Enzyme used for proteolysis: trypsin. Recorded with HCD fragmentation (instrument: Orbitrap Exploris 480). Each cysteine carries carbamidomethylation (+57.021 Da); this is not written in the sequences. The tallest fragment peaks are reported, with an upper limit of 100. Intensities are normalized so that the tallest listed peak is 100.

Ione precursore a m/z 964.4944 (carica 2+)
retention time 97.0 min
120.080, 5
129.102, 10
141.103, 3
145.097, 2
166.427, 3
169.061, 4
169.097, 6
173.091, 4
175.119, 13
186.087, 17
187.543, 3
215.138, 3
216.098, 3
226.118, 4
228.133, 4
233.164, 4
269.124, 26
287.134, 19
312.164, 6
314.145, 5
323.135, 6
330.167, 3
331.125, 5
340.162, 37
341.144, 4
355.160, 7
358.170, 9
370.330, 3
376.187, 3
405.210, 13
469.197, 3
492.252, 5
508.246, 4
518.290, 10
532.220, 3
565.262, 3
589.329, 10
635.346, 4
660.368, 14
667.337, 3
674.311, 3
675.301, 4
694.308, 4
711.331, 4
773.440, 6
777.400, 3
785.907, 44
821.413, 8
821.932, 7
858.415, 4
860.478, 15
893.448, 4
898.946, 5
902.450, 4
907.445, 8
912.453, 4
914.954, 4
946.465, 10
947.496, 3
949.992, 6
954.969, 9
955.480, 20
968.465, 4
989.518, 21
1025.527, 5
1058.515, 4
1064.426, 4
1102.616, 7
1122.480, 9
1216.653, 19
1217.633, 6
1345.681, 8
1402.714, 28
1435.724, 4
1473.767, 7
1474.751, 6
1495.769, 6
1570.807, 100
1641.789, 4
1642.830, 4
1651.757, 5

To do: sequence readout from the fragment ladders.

The neutral mass is 1926.974 Da for the 2+ precursor at m/z 964.4944.

y series | from C-terminus | start H2O + H+ (19.018):
y1 175.119: +156.101 = R
y3 405.210: +230.091 = a gap that fits E + T, or M + V (order open)
y4 518.290: +113.080 = L/I
y5 589.329: +71.039 = A
y6 660.368: +71.039 = A
y7 773.440: +113.072 = L/I
y8 860.478: +87.038 = S
y9 989.518: +129.040 = E
y10 1102.616: +113.098 = L/I
y11 1216.653: +114.037 = N
y12 1345.681: +129.028 = E
y13 1402.714: +57.033 = G
y14 1473.767: +71.053 = A
y15 1570.807: +97.040 = P
Remaining mass between the last y ion and MH+: 357.17 = a gap of unknown composition

b ladder, read from the N-terminal end, beginning with a proton (1.007):
b2 186.087: +185.080 = a gap that fits A + N, or G + Q (order open)
b3 287.134: +101.047 = T
b4 358.170: +71.036 = A

The steps fix {185.080}TAPAGENLESLAAL{230.091}R, where a mass stands for residues that they leave open. Any L could be I.

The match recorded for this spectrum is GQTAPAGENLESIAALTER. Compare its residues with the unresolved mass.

- GQ: calculated 185.080, observed 185.080
- TE: calculated 230.090, observed 230.091
Peptide mass: 1926.965 Da (calculated).

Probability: 99%
Assigned peaks: 141.103 int(AP-CO), 145.097 int(TA-CO), 169.061 b2-NH3, 169.097 int(AP), 173.091 int(TA), 175.119 y1, 186.087 b2, 215.138 int(LT), 226.118 int(PAG), 228.133 int(NL), 269.124 b3-H2O, 287.134 b3, 330.167 int(LES), 340.162 b4-H2O, 341.144 b4-NH3, 355.160 int(PAGE), 358.170 b4, 405.210 y3, 508.246 b6-H2O, 518.290 y4, 565.262 b7-H2O, 589.329 y5, 660.368 y6, 694.308 b8-H2O, 773.440 y7, 777.400 y15-NH3(2+), 785.907 y15(2+), 821.413 y16(2+), 860.478 y8, 955.480 prec-H2O(2+), 989.518 y9, 1102.616 y10, 1216.653 y11, 1345.681 y12, 1402.714 y13, 1473.767 y14, 1570.807 y15